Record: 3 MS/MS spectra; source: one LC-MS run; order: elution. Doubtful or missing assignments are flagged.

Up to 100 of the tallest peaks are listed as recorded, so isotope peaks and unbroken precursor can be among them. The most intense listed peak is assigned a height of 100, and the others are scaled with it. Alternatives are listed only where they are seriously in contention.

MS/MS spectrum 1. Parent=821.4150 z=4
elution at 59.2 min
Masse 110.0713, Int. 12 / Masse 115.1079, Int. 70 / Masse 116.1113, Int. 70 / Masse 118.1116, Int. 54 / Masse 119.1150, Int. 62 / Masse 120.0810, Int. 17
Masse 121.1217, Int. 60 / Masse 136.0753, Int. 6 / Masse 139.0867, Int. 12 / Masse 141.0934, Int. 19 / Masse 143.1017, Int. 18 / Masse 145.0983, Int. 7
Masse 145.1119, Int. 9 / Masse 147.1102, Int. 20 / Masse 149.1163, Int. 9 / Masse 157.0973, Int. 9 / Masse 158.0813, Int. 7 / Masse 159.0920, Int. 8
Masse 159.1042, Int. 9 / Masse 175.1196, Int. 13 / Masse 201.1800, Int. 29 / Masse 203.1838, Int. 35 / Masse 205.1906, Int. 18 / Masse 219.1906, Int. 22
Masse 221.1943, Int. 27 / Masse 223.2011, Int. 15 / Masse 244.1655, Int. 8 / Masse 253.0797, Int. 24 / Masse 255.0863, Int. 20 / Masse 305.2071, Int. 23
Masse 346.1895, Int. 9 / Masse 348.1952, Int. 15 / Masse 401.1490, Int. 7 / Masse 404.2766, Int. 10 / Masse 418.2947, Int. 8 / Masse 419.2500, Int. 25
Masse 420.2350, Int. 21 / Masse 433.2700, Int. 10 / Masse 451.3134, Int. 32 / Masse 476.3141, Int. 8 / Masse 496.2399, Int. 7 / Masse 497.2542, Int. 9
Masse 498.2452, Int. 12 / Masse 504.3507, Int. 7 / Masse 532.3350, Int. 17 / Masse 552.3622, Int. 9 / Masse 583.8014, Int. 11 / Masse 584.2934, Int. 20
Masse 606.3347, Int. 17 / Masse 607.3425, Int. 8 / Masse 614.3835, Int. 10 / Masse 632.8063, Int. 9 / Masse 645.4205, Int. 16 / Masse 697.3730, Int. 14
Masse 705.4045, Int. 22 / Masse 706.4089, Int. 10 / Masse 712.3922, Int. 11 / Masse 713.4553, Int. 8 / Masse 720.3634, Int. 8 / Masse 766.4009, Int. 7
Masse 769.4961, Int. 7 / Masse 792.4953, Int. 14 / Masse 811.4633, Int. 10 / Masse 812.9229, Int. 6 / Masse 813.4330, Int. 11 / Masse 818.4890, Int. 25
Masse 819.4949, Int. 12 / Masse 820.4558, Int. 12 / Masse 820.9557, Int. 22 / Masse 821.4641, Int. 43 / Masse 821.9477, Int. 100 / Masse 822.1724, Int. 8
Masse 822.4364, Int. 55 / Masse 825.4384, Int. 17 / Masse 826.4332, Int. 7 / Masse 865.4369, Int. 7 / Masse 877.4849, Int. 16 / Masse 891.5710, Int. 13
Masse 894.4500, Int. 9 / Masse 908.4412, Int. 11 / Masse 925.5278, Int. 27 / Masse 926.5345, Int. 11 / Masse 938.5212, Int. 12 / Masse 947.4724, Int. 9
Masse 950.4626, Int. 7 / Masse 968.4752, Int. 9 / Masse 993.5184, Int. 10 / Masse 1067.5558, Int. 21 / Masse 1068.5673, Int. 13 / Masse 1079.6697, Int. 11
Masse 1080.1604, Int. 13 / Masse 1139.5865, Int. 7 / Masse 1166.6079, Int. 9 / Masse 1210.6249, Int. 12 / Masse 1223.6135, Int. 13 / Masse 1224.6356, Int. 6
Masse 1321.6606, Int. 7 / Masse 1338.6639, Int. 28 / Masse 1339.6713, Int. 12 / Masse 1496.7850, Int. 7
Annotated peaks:
451.31,y1+ +K(+304.21)
552.36,y2+ +T
712.39,y3+ +C(+57.02)
811.46,y4+ +V
720.36,b4+
968.48,b6+ +FT
1067.56,b7+ +V
1166.61,b8+ +V
950.46,b6-H2O+
532.34,a3+
115.11,reporter
116.11,reporter
118.11,reporter
119.12,reporter
121.12,reporter
1068.57,b7+ isotope
Proposed peptide: (+304.21)-TGPC(+57.02)FTVVSNQMC(+57.02)QGQLSGIVC(+57.02)TK(+304.21) with an M+2 precursor, likely

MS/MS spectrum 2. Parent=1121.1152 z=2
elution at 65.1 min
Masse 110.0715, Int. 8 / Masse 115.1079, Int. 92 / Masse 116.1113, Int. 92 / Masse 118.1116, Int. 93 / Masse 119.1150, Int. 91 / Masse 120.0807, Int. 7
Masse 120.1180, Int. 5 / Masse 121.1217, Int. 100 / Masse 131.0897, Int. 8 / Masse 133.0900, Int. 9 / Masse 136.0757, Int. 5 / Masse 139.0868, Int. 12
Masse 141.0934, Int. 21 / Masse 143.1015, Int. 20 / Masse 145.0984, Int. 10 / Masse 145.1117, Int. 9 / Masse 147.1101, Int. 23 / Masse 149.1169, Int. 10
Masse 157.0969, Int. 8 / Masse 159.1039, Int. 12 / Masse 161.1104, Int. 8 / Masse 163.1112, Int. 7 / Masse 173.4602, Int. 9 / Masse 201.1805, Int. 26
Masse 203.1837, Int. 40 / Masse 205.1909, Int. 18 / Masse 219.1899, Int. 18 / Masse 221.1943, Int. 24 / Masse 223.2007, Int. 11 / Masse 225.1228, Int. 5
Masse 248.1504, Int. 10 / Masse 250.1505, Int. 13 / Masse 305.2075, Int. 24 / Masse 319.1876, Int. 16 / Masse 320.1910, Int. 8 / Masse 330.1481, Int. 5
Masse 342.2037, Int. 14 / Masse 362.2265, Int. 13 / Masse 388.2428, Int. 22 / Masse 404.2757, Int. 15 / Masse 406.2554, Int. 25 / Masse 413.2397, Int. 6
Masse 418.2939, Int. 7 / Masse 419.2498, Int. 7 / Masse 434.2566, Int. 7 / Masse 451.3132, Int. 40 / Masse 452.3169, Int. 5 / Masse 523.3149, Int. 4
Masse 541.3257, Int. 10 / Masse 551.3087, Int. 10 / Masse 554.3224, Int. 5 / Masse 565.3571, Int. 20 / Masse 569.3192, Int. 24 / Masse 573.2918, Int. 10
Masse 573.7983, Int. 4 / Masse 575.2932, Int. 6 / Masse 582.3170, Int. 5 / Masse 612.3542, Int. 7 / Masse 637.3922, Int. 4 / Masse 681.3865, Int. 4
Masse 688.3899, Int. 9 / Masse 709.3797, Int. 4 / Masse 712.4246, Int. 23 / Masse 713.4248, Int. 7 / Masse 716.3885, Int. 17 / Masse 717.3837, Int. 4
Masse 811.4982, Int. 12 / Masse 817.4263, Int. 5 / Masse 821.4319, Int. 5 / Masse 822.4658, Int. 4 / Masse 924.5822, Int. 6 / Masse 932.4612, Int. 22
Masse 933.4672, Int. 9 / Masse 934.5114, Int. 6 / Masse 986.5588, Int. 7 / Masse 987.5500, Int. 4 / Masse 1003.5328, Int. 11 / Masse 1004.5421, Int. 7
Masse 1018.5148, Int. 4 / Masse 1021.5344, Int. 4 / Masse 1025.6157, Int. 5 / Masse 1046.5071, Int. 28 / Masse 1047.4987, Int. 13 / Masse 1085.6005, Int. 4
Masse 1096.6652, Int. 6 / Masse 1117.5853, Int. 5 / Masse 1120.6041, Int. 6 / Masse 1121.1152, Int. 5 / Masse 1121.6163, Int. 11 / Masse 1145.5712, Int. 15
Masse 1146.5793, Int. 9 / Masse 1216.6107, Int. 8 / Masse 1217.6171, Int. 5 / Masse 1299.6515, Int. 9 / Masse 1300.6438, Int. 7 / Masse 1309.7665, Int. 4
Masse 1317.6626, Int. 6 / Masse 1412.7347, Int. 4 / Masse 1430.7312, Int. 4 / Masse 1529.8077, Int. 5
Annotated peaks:
451.31,y1+ +K(+304.21)
565.36,y2+ +N
712.42,y3+ +F
811.50,y4+ +V
924.58,y5+ +L
1025.62,y6+ +T
1096.67,y7+ +A
1309.77,y9+ +NV
406.26,b1+ +(+304.21)-T
569.32,b2+ +Y
716.39,b3+ +F
817.43,b4+ +T
932.46,b5+ +N(+0.98)
1046.51,b6+ +N
1145.57,b7+ +V
1216.61,b8+ +A
1317.66,b9+ +T
1430.73,b10+ +L
1529.81,b11+ +V
551.31,b2-H2O+
1299.65,b9-H2O+
1412.73,b10-H2O+
541.33,a2+
688.39,a3+
1018.51,a6+
1121.12,prec++
136.08,imm. Y
115.11,reporter
116.11,reporter
118.11,reporter
119.12,reporter
120.12,reporter
121.12,reporter
452.32,y1+ isotope
713.42,y3+ isotope
933.47,b5+ isotope
1121.62,prec++ isotope
1146.58,b7+ isotope
1217.62,b8+ isotope
1300.64,b9-H2O+ isotope
Proposed peptide: (+304.21)-TYFTN(+0.98)NVATLVFNK(+304.21), near certain

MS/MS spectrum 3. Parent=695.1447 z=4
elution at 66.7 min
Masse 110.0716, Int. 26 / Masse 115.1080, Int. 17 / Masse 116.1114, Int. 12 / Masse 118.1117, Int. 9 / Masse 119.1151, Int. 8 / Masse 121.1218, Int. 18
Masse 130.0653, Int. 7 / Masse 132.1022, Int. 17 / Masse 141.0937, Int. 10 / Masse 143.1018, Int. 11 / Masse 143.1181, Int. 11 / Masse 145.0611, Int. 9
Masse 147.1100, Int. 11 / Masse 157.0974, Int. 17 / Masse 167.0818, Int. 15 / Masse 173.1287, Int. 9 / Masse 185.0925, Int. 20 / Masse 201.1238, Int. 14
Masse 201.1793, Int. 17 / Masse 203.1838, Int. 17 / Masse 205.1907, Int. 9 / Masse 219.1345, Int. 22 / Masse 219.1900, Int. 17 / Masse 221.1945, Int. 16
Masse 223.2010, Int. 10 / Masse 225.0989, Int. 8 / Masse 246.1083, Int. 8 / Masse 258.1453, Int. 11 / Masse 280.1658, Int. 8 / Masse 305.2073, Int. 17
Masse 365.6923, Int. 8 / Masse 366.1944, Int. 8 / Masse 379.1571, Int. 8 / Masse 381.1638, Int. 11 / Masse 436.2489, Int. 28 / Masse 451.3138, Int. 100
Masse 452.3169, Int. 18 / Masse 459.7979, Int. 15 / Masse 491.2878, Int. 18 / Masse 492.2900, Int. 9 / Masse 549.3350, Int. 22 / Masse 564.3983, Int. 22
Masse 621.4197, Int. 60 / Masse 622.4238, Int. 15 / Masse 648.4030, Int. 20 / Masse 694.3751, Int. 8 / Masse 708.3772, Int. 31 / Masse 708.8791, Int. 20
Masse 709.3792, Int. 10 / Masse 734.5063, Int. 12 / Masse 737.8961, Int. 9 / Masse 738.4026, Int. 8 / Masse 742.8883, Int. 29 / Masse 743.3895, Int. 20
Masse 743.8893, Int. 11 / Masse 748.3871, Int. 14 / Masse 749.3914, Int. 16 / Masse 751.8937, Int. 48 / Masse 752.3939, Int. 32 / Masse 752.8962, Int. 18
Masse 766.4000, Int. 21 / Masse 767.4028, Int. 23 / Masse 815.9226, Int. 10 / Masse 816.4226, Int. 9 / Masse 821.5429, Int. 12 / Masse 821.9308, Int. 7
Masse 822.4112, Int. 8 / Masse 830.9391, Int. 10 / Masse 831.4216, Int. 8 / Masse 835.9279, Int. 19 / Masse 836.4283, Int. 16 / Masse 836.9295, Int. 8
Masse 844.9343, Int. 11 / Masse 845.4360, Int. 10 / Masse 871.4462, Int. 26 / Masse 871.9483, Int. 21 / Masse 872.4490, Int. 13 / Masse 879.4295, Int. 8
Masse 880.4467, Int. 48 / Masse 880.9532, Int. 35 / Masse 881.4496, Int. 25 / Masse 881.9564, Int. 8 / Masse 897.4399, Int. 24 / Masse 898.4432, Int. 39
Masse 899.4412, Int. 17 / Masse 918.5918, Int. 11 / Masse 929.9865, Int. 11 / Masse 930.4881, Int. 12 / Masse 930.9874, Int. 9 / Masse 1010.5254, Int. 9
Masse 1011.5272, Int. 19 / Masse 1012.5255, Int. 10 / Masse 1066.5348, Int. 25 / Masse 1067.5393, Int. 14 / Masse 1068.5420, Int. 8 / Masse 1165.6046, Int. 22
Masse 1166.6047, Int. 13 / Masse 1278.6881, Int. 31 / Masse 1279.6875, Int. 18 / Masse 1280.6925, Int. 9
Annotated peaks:
451.31,y1+ +K(+304.21)
564.40,y2+ +L
621.42,y3+ +G
734.51,y4+ +L
821.54,y5+ +S
918.59,y6+ +P
459.80,y6++
436.25,b1+ +(+304.21)-M
549.34,b2+ +L
648.40,b3+ +V
1066.53,b7+
1165.60,b8+ +V
1278.69,b9+ +L
708.38,b10++ +H
751.89,b11++ +S
844.93,b12++ +W
880.45,b13++ +A
929.99,b14++ +V
742.89,b11-H2O++
835.93,b12-H2O++
871.45,b13-H2O++
157.10,int. PS-CO
167.08,int. PS-H2O
173.13,int. SL-CO
185.09,int. PS
201.12,int. SL
225.10,int. HS
258.15,int. SLG
110.07,imm. H
115.11,reporter
116.11,reporter
118.11,reporter
119.12,reporter
121.12,reporter
452.32,y1+ isotope
622.42,y3+ isotope
708.88,b10++ isotope
709.38,b10++ 2nd isotope
743.39,b11-H2O++ isotope
743.89,b11-H2O++ 2nd isotope
752.39,b11++ isotope
752.90,b11++ 2nd isotope
836.43,b12-H2O++ isotope
836.93,b12-H2O++ 2nd isotope
845.44,b12++ isotope
871.95,b13-H2O++ isotope
872.45,b13-H2O++ 2nd isotope
880.95,b13++ isotope
881.45,b13++ 2nd isotope
881.96,b13++ 3rd isotope
930.49,b14++ isotope
930.99,b14++ 2nd isotope
1067.54,b7+ isotope
1068.54,b7+ 2nd isotope
1166.60,b8+ isotope
1279.69,b9+ isotope
1280.69,b9+ 2nd isotope
Proposed peptide: (+304.21)-MLVSSEDVLHSWAVPSLGLK(+304.21) with an M+1 precursor, near certain

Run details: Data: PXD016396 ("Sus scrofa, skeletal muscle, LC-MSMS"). Organism: Sus scrofa domesticus. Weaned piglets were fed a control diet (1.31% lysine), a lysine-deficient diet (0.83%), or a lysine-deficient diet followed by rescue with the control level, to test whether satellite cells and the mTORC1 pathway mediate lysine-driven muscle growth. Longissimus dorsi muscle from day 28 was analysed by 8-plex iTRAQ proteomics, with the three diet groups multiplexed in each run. Cleaved with trypsin. The instrument was Orbitrap Fusion, and the fragmentation method was HCD.